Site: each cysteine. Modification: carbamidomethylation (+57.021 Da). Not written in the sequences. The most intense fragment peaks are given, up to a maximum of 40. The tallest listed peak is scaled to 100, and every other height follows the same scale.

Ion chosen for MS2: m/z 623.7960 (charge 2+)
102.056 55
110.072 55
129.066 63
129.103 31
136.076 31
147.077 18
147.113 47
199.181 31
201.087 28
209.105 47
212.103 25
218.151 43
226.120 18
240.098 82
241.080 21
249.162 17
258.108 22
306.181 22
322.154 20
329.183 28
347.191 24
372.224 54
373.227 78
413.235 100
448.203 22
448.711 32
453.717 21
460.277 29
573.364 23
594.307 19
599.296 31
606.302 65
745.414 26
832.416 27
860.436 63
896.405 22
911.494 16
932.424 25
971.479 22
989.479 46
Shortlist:
  EQEDGDLLEAK	confident, 99%
Theoretical neutral mass: 1245.5725 Da; Precursor mass error: +4.0 ppm; From protein: 18S rRNA (pseudouridine(1248)-N1)-methyltransferase (EMG1, F1N832); Protein positions: 12-22; Precursor neutral mass: 1245.577 Da; Residues whose order the peaks leave open: E1-Q2, G5-D6
Interpreted peaks: 240.10 -> b2-H2O+; 860.44 -> y8+; 102.06 -> a1+; 147.11 -> y1+; 989.48 -> y9+; 218.15 -> y2+; 129.10 -> y1-H2O+; 460.28 -> y4+; 329.18 -> y3-H2O+; 745.41 -> y7+; 347.19 -> y3+; 573.36 -> y5+; 258.11 -> b2+; 241.08 -> b2-NH3+

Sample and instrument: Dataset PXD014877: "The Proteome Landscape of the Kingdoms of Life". Conditions of this sample: organism: Gallus gallus; fraction: high-pH fraction 7. The sample was digested using trypsin. Instrument: Q Exactive (fragmentation by HCD).